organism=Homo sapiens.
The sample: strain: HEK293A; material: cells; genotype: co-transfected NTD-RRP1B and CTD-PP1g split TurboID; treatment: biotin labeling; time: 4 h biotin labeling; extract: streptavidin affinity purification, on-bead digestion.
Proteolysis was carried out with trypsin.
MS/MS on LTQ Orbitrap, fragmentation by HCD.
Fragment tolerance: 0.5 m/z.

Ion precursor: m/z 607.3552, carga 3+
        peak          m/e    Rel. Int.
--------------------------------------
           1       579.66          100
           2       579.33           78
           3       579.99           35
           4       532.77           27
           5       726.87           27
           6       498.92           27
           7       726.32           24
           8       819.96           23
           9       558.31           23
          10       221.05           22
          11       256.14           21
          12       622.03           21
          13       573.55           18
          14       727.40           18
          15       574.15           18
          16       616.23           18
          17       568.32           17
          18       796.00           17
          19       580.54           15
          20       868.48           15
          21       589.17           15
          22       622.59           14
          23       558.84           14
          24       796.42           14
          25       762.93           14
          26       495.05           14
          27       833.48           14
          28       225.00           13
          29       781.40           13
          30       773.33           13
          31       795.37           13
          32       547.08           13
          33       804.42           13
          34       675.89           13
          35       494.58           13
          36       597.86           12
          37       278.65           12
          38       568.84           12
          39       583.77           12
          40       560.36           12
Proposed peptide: ALAITSKAPPAKDGAPRR
Reliability: fairly high
Runners-up: nothing close
Mods: none | Calculated monoisotopic mass: 1819.0428 Da | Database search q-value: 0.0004 | Stretches of unproven order: A1-A3, S6-K7, P9-R18
Assignments: 256.14 is b3; 532.77 is y10++; 568.32 is y11++; 675.89 is y13++; 726.87 is y14++; 781.40 is y7-H2O